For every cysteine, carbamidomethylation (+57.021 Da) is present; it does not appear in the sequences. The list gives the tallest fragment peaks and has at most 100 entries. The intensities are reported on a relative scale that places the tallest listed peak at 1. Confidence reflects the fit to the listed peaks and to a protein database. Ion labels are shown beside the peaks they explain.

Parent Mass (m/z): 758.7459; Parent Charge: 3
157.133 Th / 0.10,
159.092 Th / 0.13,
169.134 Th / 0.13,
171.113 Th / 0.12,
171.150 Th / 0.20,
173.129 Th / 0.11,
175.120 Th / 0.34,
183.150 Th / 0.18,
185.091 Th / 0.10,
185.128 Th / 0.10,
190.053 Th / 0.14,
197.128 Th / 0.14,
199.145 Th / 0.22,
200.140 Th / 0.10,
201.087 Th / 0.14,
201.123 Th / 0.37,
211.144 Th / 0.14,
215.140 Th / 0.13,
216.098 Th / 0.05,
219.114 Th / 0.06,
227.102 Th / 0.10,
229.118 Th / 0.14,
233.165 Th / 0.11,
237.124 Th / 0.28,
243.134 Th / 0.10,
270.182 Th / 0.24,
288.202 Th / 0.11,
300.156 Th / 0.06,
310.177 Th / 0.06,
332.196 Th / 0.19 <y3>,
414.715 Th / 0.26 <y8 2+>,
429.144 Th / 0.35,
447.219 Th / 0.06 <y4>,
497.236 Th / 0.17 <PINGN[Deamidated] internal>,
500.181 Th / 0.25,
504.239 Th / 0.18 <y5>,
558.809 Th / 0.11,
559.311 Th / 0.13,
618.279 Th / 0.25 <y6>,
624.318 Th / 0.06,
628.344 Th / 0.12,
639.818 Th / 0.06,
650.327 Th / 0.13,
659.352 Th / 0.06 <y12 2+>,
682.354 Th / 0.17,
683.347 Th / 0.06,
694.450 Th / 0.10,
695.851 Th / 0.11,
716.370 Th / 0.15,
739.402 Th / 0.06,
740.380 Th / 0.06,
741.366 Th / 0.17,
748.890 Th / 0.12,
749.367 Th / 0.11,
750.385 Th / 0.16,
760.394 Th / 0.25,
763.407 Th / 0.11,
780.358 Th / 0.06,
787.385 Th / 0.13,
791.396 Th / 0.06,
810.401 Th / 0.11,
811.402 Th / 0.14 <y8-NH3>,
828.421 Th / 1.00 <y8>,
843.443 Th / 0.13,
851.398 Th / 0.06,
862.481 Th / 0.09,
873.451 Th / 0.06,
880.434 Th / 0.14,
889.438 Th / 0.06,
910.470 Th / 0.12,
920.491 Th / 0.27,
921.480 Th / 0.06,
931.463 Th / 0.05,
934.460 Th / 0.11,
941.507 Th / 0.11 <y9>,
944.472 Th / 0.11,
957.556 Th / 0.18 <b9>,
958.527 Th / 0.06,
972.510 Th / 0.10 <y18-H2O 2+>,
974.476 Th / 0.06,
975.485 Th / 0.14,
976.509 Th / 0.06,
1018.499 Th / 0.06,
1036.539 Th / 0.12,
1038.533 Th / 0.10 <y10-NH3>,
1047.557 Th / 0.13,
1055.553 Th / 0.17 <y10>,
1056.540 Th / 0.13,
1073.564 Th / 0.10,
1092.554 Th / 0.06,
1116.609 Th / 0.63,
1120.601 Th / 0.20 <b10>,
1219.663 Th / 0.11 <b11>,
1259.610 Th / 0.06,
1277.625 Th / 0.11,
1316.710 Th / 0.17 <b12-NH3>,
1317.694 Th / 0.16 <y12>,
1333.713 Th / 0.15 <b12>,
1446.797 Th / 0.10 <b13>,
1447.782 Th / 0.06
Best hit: LKAFLASPEYVNLPINGN[Deamidated]GKQ
Estimated confidence: fairly high, 90%
Lower-ranked matches: none close
Calculated mass: 2273.2056 Da; Mass error: +4.5 ppm; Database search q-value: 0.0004; Source protein: Glutathione S-transferase P (GSTP1, P09211); Taxon: Homo sapiens; Precursor neutral mass: 2273.216 Da; Residues the ladder does not order: L1-E9, P14-I15, G19-Q21

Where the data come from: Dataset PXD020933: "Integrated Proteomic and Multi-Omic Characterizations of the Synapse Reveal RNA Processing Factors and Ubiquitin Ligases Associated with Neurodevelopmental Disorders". Species in the dataset: Homo sapiens and Mus musculus. Recorded for this sample: strain: hiPSC-derived induced neurons; material: induced neurons; time: 3 weeks; extract: postsynaptic density fraction. Peptides were generated by digestion with trypsin. Instrument and fragmentation method: Q Exactive, HCD.